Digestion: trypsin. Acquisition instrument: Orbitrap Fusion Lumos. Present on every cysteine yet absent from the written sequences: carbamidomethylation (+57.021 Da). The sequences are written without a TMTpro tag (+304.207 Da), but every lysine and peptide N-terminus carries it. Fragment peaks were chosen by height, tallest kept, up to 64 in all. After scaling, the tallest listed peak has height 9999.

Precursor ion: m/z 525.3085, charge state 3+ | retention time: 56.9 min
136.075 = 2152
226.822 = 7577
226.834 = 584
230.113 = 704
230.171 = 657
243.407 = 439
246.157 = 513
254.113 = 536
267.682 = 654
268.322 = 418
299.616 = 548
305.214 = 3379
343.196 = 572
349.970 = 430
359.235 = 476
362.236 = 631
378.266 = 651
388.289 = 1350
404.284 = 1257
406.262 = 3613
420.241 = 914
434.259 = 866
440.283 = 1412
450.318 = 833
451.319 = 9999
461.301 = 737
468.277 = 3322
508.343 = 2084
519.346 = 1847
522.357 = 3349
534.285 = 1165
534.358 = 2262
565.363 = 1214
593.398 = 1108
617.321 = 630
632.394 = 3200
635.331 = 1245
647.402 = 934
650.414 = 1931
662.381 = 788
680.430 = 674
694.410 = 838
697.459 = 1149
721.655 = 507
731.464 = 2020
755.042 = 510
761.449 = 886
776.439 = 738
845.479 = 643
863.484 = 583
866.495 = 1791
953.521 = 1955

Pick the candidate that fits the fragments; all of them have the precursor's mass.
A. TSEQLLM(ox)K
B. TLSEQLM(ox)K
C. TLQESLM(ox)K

C = TLQESLM(ox)K. Matches among the b and y ions: 3 for A, 4 for B and 6 for C.

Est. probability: 0.99
Annotation: 305.214 (whole tag) | 378.266 (a1) | 406.262 (b1) | 451.319 (y1) | 519.346 (b2) | 534.358 (y2-CH4SO) | 647.402 (b3) | 694.410 (y3-NH3) | 776.439 (b4) | 845.479 (b5-H2O) | 863.484 (b5)